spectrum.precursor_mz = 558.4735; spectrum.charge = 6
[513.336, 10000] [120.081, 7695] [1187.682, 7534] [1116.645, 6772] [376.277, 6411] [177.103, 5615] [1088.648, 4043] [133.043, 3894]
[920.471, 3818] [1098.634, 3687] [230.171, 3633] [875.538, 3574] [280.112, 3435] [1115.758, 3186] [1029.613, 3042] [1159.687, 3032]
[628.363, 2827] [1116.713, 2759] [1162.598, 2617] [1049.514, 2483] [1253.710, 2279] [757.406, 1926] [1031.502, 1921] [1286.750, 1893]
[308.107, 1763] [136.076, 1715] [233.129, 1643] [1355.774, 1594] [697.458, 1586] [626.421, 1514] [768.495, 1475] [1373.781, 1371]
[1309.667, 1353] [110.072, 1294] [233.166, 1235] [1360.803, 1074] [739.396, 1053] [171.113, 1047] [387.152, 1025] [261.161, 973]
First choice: [TMT6plex]-SSK[TMT6plex]GGPGSAVSPYPTFNPSSDVAALHK[TMT6plex] (prob. 90%)
Calculated mass: 3344.7973 Da; Error: +0.0 ppm; Explained intensity: 64%; From protein: Annexin A1 (ANXA1, P04083); Protein's organism: Homo sapiens; Residues whose order the peaks leave open: S1-G5, P6-G7, P12-N17, P18-V22
Peak assignments:
[513.336, 10000](y2+) [120.081, 7695](Imm-F) [1187.682, 7534](b9+) [1116.645, 6772](b8+) [376.277, 6411](y1+) [177.103, 5615](unassigned) [1088.648, 4043](a8+) [133.043, 3894](unassigned)
[920.471, 3818](unassigned) [1098.634, 3687](b8-H2O+) [230.171, 3633](whole tag) [875.538, 3574](b5+) [280.112, 3435](unassigned) [1115.758, 3186](unassigned) [1029.613, 3042](b7+) [1159.687, 3032](a9+)
[628.363, 2827](unassigned) [1116.713, 2759](unassigned) [1162.598, 2617](unassigned) [1049.514, 2483](unassigned) [1253.710, 2279](y10+) [757.406, 1926](unassigned) [1031.502, 1921](unassigned) [1286.750, 1893](b10+)
[308.107, 1763](unassigned) [136.076, 1715](Imm-Y) [233.129, 1643](unassigned) [1355.774, 1594](b11-H2O+) [697.458, 1586](y4+) [626.421, 1514](y3+) [768.495, 1475](y5+) [1373.781, 1371](b11+)
[1309.667, 1353](unassigned) [110.072, 1294](Imm-H) [233.166, 1235](unassigned) [1360.803, 1074](unassigned) [739.396, 1053](unassigned) [171.113, 1047](AV internal) [387.152, 1025](PSSD internal) [261.161, 973](unassigned)

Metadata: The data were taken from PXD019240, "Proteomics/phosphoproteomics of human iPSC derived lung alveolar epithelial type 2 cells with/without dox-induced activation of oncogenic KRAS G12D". Sample origin: Homo sapiens. Sample details: strain: iPSC line with NKX2-1 GFP and SFTPC tdTomato reporters; material: iPSC-derived alveolar epithelial type 2 cells; genotype: doxycycline-inducible KRAS G12D in AAVS1; extract: whole proteome; tmt mix: doxycycline vs vehicle. enzyme=trypsin. Instrument: Q Exactive HF-X. Processing: isotope clusters collapsed and converted to charge 1; other peaks left as measured.